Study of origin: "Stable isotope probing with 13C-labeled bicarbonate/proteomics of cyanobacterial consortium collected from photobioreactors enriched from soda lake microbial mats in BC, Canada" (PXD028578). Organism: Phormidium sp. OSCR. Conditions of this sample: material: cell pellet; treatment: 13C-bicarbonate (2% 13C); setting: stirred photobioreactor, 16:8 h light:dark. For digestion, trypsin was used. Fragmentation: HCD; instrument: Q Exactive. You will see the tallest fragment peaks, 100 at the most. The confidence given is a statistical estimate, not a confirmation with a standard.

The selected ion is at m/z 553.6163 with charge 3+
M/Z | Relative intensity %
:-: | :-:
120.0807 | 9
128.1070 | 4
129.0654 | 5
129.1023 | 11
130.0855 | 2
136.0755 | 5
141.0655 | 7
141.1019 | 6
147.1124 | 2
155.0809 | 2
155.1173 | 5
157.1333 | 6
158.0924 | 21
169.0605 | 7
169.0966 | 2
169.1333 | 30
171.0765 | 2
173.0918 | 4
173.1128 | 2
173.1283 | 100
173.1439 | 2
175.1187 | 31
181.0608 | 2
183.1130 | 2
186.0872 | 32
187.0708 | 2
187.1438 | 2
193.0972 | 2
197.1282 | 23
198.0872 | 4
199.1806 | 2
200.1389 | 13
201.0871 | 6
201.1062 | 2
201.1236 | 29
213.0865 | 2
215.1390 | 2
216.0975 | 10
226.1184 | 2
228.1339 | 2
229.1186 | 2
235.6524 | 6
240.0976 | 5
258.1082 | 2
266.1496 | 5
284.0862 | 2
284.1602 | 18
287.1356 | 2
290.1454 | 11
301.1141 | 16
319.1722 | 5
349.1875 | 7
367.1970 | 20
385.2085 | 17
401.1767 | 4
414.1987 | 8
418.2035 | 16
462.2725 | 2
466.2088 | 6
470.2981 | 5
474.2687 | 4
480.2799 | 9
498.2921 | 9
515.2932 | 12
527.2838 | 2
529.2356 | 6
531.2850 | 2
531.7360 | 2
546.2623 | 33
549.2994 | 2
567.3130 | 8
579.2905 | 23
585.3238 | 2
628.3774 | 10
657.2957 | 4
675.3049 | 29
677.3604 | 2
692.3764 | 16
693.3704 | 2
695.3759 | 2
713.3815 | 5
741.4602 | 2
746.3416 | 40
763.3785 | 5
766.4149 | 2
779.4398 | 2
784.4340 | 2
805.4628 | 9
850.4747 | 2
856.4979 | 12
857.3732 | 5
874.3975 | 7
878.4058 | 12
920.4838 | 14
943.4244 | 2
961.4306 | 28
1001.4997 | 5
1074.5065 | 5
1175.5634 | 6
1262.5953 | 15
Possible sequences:
1. TVPVSTISQAEQQDR 99%
PTMs: none | Formula: C68H115N21O27 | Error: -0.0 ppm | Intensity explained: 59% | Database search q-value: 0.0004 | Measured neutral mass: 1657.827 Da
Fragment matches: 158.0924 (y1-NH3), 169.1333 (internal-VP-CO), 173.0918 (internal-AE-CO), 173.1283 (a2), 175.1187 (y1), 183.1130 (b2-H2O), 187.1438 (internal-TI-CO), 197.1282 (internal-VP), 198.0872 (internal-SQ-H2O), 201.0871 (internal-AE), 201.1236 (b2), 215.1390 (internal-TI), 216.0975 (internal-SQ), 240.0976 (internal-EQ-H2O), 258.1082 (internal-EQ), 266.1496 (internal-PVS-H2O), 284.1602 (internal-PVS), 287.1356 (internal-SQA), 290.1454 (y2), 385.2085 (internal-PVST), 401.1767 (y3-NH3), 418.2035 (y3), 498.2921 (internal-PVSTI), 529.2356 (y4-NH3), 546.2623 (y4), 567.3130 (b6-H2O), 585.3238 (b6), 657.2957 (y5-H2O), 675.3049 (y5), 746.3416 (y6), 857.3732 (y7-NH3), 874.3975 (y7), 943.4244 (y8-H2O), 961.4306 (y8), 1074.5065 (y9), 1175.5634 (y10), 1262.5953 (y11)